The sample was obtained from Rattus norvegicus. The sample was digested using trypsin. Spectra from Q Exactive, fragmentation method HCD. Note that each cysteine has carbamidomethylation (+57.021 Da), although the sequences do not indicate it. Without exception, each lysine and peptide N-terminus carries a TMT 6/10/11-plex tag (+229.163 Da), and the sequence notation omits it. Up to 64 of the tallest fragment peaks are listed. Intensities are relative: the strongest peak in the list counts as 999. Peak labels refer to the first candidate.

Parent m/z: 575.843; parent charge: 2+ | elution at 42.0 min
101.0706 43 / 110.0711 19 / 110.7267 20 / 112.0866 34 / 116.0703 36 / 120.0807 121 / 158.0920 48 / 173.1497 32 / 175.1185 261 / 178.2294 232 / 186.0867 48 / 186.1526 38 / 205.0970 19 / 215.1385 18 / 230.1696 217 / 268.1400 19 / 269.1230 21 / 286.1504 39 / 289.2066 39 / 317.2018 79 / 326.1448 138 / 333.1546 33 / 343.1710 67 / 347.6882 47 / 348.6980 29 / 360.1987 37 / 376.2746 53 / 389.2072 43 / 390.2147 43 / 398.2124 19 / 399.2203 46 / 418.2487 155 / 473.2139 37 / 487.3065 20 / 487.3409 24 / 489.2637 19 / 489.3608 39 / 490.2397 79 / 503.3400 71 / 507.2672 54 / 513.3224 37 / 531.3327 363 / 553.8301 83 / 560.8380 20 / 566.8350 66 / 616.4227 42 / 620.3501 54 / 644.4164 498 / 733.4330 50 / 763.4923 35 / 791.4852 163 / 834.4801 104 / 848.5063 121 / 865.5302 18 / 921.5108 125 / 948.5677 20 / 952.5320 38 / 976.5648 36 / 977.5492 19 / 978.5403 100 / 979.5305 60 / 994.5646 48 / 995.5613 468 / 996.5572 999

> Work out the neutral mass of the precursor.
1149.671 Da; that is (m/z − 1.00728) times 2.

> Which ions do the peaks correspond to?
101.0706 = immonium Q, 112.0866 = immonium R-NH3, 120.0807 = immonium F, 158.0920 = y1-NH3, 175.1185 = y1, 186.0867 = GQ internal, 205.0970 = FG internal, 215.1385 = TL internal, 230.1696 = whole tag, 286.1504 = y2-NH3, 289.2066 = a1, 317.2018 = b1, 333.1546 = FGQ internal, 343.1710 = y3-NH3, 360.1987 = y3, 418.2487 = b2, 490.2397 = y4-NH3, 503.3400 = a3, 507.2672 = y4, 513.3224 = b3-H2O, 531.3327 = b3, 566.8350 = parent-H2O²⁺, 616.4227 = a4, 620.3501 = y5, 644.4164 = b4, 733.4330 = y6, 763.4923 = a5, 791.4852 = b5, 834.4801 = y7, 848.5063 = b6, 948.5677 = a7, 976.5648 = b7

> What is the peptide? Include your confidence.
STLLFGQR
Match probability: 99%
Close rivals: none in contention

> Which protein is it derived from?
Kinesin-1 heavy chain (Kif5b, Q2PQA9), residues 314 to 321.

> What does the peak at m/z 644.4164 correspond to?
Ion: b4. m/z: 644.4164. Corresponds to the first 4 residues (STLL), charge 1+.

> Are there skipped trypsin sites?
No.